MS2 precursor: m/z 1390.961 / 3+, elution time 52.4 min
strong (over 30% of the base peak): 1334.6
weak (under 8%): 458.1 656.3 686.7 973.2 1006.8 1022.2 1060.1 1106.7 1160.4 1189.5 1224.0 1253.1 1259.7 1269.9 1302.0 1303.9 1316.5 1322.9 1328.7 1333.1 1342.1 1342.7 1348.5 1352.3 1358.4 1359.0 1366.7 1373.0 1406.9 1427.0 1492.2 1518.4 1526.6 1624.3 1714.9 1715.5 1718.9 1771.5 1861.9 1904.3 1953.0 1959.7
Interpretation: VAPPPPALT(ph)PDSQTVDSSC(cam)KT(ph)PEVSFLPEEASEDTGVR - 0.35; or VAPPPPALT(ph)PDSQTVDSS(ph)C(cam)KTPEVSFLPEEASEDTGVR - 0.10; or VAPPPPALT(ph)PDSQTVDSSC(cam)KTPEVS(ph)FLPEEASEDTGVR - 0.10; or VAPPPPALT(ph)PDSQTVDSSC(cam)KTPEVSFLPEEAS(ph)EDTGVR - 0.05; or none of these - 0.40
Fragment matches for the leading candidate:
* 1334.6 = y36+++ or b13-NH3
* 1624.3 = y29++
* 1022.2 = y18++
* 1189.5 = y11
* 1518.4 = y27++
* 1714.9 = y30++
* 1106.7 = b21-H3PO4++
* 1904.3 = y34++
* 1253.1 = y22++

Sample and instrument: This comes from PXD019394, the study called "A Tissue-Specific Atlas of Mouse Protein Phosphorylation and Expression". Sample organism: Mus musculus. Experimental condition: run type: fraction series; material: testis; extract: phosphopeptides, SCX-IMAC enrichment; fraction: 3. For digestion, trypsin was used. Mass spectrometer: LTQ Orbitrap. Fragmentation method: CID. MS2 resolution: low (0.5 m/z tolerance).